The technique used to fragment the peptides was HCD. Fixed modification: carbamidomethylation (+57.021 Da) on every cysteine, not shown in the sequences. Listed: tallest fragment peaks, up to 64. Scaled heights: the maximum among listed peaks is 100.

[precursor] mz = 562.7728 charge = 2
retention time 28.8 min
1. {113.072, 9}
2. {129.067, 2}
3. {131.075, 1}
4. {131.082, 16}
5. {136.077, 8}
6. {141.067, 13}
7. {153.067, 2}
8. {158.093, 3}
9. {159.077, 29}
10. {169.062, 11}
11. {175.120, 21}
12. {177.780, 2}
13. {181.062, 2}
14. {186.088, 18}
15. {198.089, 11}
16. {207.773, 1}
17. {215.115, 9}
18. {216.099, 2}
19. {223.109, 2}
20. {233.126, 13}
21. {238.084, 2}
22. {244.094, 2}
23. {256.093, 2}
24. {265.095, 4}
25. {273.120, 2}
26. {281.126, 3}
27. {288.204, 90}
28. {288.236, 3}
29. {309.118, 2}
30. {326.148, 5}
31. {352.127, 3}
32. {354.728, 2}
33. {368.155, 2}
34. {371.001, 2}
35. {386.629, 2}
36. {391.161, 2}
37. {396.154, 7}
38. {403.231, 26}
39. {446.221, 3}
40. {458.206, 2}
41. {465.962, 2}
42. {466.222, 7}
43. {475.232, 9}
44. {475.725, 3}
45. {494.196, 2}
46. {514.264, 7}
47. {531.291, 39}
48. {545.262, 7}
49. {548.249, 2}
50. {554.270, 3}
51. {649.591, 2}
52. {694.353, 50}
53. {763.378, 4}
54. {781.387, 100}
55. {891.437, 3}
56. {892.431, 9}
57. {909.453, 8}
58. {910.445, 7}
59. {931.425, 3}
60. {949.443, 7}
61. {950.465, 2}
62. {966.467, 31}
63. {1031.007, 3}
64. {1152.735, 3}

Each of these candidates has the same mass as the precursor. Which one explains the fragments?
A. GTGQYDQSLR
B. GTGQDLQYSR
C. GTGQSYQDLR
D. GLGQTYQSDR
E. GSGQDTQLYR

The answer is C, GTGQSYQDLR.

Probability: 0.99
Marked peaks: 131.082 [a2] | 136.077 [Y immonium] | 141.067 [b2-H2O] | 158.093 [y1-NH3] | 159.077 [b2] | 175.120 [y1] | 186.088 [int. GQ] | 198.089 [b3-H2O] | 216.099 [b3] | 244.094 [int. QD] | 273.120 [int. GQS] | 288.204 [y2] | 326.148 [b4-H2O] | 403.231 [y3] | 446.221 [y7-H2O++] | 514.264 [y4-NH3] | 531.291 [y4] | 694.353 [y5] | 763.378 [y6-H2O] | 781.387 [y6] | 891.437 [y7-H2O] | 909.453 [y7] | 949.443 [y8-NH3] | 966.467 [y8]